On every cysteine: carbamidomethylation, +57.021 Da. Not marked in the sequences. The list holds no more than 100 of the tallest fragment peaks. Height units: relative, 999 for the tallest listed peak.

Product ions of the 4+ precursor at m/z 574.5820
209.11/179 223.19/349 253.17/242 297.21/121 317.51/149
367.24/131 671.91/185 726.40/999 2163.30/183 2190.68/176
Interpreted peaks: 367.24 b3 | 726.40 b6 | 253.17 b2-NH3
Best hit: LRPPFDIDDILDRLKDLIK 0.60
Neutral mass: 2294.299 Da

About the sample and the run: The sample derives from Nitrososphaera viennensis EN76. Proteolytic enzyme: trypsin. Analysis was carried out on Q Exactive Plus. The software merged each recognised isotope cluster into one peak at charge 1.